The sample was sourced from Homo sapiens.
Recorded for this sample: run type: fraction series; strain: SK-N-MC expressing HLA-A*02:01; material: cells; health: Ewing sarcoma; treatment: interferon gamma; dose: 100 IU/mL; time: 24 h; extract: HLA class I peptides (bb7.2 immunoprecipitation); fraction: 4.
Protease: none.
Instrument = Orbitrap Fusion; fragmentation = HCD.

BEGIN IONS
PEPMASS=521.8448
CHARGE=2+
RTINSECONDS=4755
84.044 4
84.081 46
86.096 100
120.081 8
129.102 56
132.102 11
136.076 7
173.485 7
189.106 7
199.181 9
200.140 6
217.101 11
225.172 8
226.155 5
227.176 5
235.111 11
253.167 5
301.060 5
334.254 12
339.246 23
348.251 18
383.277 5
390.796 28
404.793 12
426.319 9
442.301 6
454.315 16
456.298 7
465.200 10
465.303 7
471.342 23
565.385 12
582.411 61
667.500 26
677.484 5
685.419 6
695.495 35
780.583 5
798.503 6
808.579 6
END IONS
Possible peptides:
1) RLLAKIICL, 99%
Modifications: none | Molecular formula: C48H91N13O10S | Calculated monoisotopic mass: 1041.6733 Da | Precursor mass error: +1.7 ppm | Share of listed intensity explained: 68% | Source protein: Complement factor H (CFH, P08603) | Protein's organism: Homo sapiens | Observed mass: 1041.675 Da | Residues the ladder does not order: R1-L3
Peaks accounted for:
mz,ion
84.081,imm(K-NH3)
86.096,imm(L/I)
132.102,y1
199.181,internal LL-CO
200.140,internal AK
217.101,y2-H2O
227.176,internal LL
235.111,y2
253.167,b2-NH3
339.246,b6-H2O(2+)
348.251,b6(2+)
383.277,b3
404.793,b7(2+)
426.319,a4
454.315,b4
456.298,b8(2+)
565.385,b5-NH3
582.411,b5
667.500,a6
677.484,b6-H2O
695.495,b6
780.583,a7
808.579,b7